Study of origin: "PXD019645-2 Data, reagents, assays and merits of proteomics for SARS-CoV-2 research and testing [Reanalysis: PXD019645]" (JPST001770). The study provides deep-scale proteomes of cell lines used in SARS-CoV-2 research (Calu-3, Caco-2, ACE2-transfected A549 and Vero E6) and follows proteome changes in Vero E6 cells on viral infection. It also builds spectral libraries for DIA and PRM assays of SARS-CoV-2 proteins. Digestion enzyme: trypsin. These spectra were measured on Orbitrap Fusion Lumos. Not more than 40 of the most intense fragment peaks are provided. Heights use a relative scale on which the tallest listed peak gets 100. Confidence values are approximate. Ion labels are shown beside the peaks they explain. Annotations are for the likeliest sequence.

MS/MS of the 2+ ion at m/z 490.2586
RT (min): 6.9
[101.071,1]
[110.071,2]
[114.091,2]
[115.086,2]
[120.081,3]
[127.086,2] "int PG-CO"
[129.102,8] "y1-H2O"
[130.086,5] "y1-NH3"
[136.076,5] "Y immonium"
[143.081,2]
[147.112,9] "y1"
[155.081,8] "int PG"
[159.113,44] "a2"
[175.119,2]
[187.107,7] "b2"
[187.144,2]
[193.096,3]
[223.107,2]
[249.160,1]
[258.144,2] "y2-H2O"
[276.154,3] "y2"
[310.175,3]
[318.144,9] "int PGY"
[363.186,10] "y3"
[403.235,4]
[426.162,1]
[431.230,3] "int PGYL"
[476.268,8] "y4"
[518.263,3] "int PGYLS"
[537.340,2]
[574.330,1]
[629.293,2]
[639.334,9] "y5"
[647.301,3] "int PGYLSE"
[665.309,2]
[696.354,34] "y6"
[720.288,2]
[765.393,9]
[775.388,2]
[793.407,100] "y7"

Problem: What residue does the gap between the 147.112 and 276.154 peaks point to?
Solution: It works out to 129.042, which fits glutamate (E) (residue mass 129.043).

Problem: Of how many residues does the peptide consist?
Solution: The peptide has 9 residues.

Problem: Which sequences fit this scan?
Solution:
1. SVPGYLSEK	99%

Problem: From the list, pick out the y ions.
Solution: y1, y2, y3, y4, y5, y6 and y7.